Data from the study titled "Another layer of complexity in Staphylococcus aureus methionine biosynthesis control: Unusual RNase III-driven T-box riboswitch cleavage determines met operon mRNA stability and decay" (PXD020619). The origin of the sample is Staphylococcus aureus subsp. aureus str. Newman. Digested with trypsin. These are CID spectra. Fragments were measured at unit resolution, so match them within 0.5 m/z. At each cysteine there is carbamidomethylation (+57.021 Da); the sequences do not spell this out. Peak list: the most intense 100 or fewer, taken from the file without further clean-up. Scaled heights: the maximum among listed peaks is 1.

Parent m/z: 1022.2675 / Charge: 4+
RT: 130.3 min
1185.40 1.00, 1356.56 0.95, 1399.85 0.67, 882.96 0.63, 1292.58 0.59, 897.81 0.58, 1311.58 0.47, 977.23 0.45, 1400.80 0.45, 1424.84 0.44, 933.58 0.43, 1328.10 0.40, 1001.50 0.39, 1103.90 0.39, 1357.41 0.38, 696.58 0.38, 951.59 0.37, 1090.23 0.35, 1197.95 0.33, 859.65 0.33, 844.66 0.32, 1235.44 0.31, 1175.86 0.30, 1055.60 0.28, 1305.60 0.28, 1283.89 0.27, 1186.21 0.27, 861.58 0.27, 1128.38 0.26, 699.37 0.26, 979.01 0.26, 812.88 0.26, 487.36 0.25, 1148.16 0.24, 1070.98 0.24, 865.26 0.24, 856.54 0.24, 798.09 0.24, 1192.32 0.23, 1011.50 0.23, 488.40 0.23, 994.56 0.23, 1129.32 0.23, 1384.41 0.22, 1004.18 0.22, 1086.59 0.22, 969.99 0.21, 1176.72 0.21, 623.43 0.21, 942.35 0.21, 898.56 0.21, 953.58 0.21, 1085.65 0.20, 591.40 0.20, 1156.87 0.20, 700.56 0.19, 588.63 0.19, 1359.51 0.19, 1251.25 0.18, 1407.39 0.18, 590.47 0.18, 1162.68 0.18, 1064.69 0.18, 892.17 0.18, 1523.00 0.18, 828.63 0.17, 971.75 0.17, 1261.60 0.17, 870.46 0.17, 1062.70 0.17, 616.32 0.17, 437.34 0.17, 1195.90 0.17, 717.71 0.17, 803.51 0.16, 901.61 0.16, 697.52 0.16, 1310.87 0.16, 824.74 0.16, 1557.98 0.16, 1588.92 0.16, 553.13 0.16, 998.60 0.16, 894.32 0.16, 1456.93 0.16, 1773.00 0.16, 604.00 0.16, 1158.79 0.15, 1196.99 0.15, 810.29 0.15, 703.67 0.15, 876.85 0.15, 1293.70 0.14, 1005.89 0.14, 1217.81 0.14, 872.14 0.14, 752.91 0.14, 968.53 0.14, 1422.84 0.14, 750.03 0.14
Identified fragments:
1070.98,y(20)++
1128.38,y(21)++
1185.40,y(22)++
1292.58,y(24)++
1328.10,y(25)++
1356.56,y(26)++
1399.85,y(27)++
933.58,y(27)+++
859.65,b(17)++
1195.90,b(24)++
1235.44,b(36)+++
1311.58,b(38)+++
1086.59,b(10)-H2O
What it could be:
1. NVK(+8)DNAIVLEAISGADVNDSTSAPVDDVDFTSEIGK(+8)DIK(+8), 0.70
Neutral mass: 4085.041 Da